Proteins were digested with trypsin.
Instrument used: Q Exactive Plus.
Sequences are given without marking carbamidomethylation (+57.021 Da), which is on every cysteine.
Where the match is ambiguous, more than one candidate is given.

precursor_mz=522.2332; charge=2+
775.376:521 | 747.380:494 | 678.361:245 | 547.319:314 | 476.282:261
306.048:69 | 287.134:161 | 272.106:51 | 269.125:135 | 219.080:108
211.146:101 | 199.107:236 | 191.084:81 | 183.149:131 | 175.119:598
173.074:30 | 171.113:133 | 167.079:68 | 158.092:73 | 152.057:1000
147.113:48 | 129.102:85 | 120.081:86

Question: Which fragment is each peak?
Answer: 175.12: y1 | 476.28: y4 | 547.32: y5 | 678.36: y6 | 199.11: b2 | 158.09: y1-17 | 747.38: y7-98 | 171.11: a2

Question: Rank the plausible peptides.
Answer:
1) TPS[+79.9663]MASLTR: 0.99

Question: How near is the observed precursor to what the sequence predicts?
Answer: Error 0.0 ppm vs. calculated m/z 522.2332.

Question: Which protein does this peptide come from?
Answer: Uncharacterized protein DKFZp434B061 (Q9UF83), residues 411 to 419.